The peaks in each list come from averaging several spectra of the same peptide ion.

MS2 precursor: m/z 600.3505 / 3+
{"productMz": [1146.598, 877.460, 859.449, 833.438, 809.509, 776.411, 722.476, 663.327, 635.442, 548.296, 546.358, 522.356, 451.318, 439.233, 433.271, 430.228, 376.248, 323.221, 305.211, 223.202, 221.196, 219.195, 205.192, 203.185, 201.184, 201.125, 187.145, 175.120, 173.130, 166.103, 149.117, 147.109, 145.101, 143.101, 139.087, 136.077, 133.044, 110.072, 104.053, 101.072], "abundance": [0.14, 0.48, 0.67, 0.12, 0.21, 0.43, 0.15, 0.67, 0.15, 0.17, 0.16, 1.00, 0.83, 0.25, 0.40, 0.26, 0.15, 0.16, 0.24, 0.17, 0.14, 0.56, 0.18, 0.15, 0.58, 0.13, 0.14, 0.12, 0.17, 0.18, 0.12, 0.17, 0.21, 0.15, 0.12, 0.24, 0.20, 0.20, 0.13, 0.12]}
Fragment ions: 451.32 [y1], 522.36 [y2], 635.44 [y3], 722.48 [y4], 809.51 [y5], 433.27 [b1], 548.30 [b2], 663.33 [b3], 776.41 [b4], 877.46 [b5], 859.45 [b5-H2O], 1146.60 [b8-H2O], 173.13 [internal IS-CO], 201.13 [internal IS], 101.07 [immonium Q], 305.21 [cleaved tag]
Proposed peptides:
- [iTRAQ8plex]-QDDLTISSLAK[iTRAQ8plex] (very strong)
Theoretical neutral mass: 1798.0298 Da; Matched intensity: 55%; Bonds covered: 10 of 10; Taxon: Escherichia coli

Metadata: Species: Escherichia coli. Method used for fragmentation: HCD.